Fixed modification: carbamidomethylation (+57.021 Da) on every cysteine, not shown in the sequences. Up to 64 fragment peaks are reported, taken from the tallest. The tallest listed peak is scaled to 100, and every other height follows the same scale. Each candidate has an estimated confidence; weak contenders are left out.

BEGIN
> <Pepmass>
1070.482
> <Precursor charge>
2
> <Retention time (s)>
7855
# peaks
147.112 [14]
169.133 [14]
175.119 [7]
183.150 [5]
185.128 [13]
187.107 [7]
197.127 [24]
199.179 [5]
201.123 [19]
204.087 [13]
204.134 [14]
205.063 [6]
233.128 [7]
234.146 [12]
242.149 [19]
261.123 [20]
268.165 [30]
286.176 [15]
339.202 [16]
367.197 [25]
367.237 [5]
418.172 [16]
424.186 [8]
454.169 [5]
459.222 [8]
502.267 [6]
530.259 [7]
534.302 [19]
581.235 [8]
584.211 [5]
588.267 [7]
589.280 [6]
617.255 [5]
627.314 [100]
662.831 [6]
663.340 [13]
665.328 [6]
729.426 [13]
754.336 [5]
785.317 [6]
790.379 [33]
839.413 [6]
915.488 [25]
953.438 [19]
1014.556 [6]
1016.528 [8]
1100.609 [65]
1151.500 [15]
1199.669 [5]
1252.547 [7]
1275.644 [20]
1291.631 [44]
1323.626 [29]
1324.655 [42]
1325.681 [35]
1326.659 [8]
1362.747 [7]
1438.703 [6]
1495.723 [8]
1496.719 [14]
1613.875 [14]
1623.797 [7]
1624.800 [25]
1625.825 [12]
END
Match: GM(ox)GGYYGFPLQYYPYYGK - 99%
Chemical formula: C105H134N20O27S; Protein match: Sodium/potassium-transporting ATPase subunit beta-1 (Atp1b1, P14094); Species: Mus musculus; Residues whose order the peaks leave open: G1-M2, G3-Y6, P9-Q11
What each peak is:
| m/z | ion |
|---|---|
| 147.11 | y1 |
| 204.13 | y2 |
| 367.20 | y3 |
| 530.26 | y4 |
| 627.31 | y5 |
| 790.38 | y6 |
| 953.44 | y7 |
| 1291.63 | y10 |
| 1438.70 | y11 |
| 1495.72 | y12 |
| 205.06 | b2 |
| 187.11 | y2-NH3 |
| 589.28 | y9-NH3^2 |
| 418.17 | b5-CH4SO |
| 581.24 | b6-CH4SO |
| 339.20 | internal PLQ |
| 424.19 | internal YYP |
| 502.27 | internal PLQY |
| 665.33 | internal PLQYY |
| 1496.72 | y12+i |

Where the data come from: This one is from Mus musculus. Recorded for this sample: material: whole brain; genotype: wild type (Grb2 fl/fl control). For digestion, trypsin was used. Peptides were fragmented with HCD and the spectra were recorded on Q Exactive Plus.